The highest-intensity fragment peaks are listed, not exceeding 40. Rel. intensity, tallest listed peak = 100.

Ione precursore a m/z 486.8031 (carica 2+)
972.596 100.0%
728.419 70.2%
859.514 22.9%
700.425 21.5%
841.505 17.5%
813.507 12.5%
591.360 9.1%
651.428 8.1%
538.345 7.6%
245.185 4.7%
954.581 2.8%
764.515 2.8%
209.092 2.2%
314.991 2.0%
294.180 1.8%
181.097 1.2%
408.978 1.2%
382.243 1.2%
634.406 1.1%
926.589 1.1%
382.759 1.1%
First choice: [-17.0265]-QPILRHLL, near certain
Modifications: cyclisation to pyroglutamate on the N-terminus; Molecular formula: C46H77N13O10; Theoretical neutral mass: 971.5916 Da; Mass error: +0.0 ppm; Intensity explained: 90%; Protein match: Kinesin-like protein KIF22 (KIF22, Q14807); Species: Homo sapiens; Observed mass: 971.592 Da; Stretches of unproven order: Q1-P2
Fragment matches:
- 245.185: y2
- 382.243: y3
- 538.345: y4
- 651.428: y5
- 764.515: y6
- 382.759: y6^2
- 209.092: b2
- 591.360: b5
- 728.419: b6
- 841.505: b7
- 634.406: y5-NH3
- 181.097: a2
- 294.180: a3
- 700.425: a6
- 813.507: a7
- 972.596: precursor

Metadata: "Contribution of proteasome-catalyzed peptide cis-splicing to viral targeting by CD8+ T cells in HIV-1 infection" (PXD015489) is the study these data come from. Sample origin: Homo sapiens. Conditions of this sample: strain: C8166; material: T cell line cells; treatment: HIV-1 IIIB infection; extract: HLA class I-bound peptides (W6/32 immunoprecipitation). The peptides were measured without protease digestion. The instrument in this experiment was Orbitrap Fusion Lumos.